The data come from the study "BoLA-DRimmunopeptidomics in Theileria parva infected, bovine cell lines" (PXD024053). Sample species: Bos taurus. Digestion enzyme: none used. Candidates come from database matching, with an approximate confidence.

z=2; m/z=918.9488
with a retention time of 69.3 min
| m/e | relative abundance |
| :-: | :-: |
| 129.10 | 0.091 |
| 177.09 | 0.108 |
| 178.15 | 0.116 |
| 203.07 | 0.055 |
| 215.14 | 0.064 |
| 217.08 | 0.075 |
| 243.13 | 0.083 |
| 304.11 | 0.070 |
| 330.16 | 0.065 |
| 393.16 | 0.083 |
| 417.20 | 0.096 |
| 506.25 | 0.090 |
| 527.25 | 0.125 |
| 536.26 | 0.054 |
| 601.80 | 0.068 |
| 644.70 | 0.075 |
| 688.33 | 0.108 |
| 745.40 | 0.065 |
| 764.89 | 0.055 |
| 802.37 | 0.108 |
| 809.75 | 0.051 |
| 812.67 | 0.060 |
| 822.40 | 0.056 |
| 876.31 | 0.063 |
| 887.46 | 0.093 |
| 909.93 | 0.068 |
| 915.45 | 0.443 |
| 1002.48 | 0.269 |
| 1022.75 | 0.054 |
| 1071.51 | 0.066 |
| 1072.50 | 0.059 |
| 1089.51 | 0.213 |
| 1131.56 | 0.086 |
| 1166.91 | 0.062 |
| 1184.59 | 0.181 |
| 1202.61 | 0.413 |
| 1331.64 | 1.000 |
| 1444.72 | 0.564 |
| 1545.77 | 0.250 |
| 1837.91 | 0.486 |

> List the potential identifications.
#1 DSRSELNLSSLELTDSA | confident, 99%

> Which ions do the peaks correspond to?
177.09 is y2+ +SA; 393.16 is y4+ +TD; 506.25 is y5+ +L; 203.07 is b2+ +DS; 688.33 is b6+; 802.37 is b7+ +N; 915.45 is b8+ +L; 1002.48 is b9+ +S; 1089.51 is b10+ +S; 1202.61 is b11+ +L; 601.80 is b11++; 1331.64 is b12+ +E; 1444.72 is b13+ +L; 1545.77 is b14+ +T; 1131.56 is y11-H2O+; 1071.51 is b10-H2O+; 536.26 is b10-H2O++; 1184.59 is b11-H2O+; 822.40 is b15-NH3++; 887.46 is a8+; 909.93 is precursor-H2O++; 215.14 is internal LT; 217.08 is internal SE; 243.13 is internal EL; 304.11 is internal TDS; 330.16 is internal SEL; 417.20 is internal SSLE